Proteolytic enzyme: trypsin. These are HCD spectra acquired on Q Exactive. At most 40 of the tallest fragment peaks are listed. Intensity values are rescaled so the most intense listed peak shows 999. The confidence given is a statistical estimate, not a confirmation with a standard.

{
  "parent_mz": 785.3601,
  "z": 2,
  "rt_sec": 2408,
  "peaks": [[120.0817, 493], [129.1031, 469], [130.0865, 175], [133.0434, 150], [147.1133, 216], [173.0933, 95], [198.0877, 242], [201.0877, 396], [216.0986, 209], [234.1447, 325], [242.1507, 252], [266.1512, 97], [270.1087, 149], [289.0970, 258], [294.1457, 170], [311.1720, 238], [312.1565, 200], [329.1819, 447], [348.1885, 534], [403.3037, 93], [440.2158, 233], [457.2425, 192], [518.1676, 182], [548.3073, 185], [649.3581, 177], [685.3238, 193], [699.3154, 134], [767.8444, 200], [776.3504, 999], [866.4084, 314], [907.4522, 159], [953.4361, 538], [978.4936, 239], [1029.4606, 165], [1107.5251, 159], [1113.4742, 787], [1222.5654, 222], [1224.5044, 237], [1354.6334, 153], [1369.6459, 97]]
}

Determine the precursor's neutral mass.
1568.706 Da = 2 × (m/z − 1.00728).

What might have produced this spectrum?
QSLQC(+57.02)SGC(+57.02)TSINSK
Posterior probability: 99%

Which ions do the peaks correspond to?
y(1)-H2O: 129.1031
y(1)-NH3: 130.0865
immonium C(cam): 133.0434
y(1): 147.1133
b(2)-H2O: 198.0877
b(2): 216.0986
y(2): 234.1447
internal LQ: 242.1507
internal QC(+57.02): 289.0970
b(3)-H2O: 311.1720
b(3)-NH3: 312.1565
b(3): 329.1819
y(3): 348.1885
b(4)-NH3: 440.2158
b(4): 457.2425
y(5): 548.3073
y(6): 649.3581
parent-H2O^2: 776.3504
y(8): 866.4084
y(9): 953.4361
y(10): 1113.4742
y(11)-NH3: 1224.5044
y(12): 1354.6334

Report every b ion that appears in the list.
b2, b3 and b4.

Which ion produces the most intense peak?
m/z 776.3504 is identified as parent-H2O^2, representing the whole peptide after loss of water.

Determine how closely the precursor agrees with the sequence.
Error in ppm: +8.5 (calculated m/z 785.3534).

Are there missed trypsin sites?
No missed cleavages.